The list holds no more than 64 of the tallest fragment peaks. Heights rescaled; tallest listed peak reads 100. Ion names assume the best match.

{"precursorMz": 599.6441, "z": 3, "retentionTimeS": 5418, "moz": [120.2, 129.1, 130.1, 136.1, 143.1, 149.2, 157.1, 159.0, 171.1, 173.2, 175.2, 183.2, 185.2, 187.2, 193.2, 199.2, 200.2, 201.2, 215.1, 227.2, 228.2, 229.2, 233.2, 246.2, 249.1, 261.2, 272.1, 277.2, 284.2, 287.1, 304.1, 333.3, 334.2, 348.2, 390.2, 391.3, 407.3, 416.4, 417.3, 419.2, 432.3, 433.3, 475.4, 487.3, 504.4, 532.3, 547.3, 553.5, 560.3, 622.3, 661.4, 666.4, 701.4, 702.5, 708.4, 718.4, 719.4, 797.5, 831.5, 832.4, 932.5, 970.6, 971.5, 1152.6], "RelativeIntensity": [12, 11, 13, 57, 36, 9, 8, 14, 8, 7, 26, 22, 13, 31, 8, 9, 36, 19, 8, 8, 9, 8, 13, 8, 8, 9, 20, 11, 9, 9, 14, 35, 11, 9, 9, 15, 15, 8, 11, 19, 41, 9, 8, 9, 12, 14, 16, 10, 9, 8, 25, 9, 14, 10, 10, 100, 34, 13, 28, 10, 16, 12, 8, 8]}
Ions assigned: immonium F 120.2; immonium Y 136.1; b2 143.1; y1-H2O 157.1; y1 175.2; y2-H2O 228.2; y2 246.2; b3 272.1; y3 333.3; a4 391.3; y8-H2O++ 407.3; y8++ 416.4; b4 419.2; y4 432.3; b5 532.3; y5 547.3; y6 661.4; y7 718.4; y7 isotope 719.4; y8 831.5; y8 isotope 832.4; y9 932.5; y11 1152.6
Hits: {"AAEFILGYTIGNDVSAR": "high"}
PTMs: none | Error: +0.0 ppm | Bonds covered: 14 of 16 | Neutral mass: 1795.910 Da

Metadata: The sample is from Mycolicibacterium smegmatis. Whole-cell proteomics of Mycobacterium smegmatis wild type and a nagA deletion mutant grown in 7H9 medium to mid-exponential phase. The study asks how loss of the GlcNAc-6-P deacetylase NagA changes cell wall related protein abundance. Experimental condition: material: whole cells; medium: Middlebrook 7H9; time: mid-exponential phase (OD600 0.8); genotype: wild type. Enzymatic digestion was performed using trypsin. MS instrument: Orbitrap Fusion. Expect fragment mass errors of up to 0.5 m/z.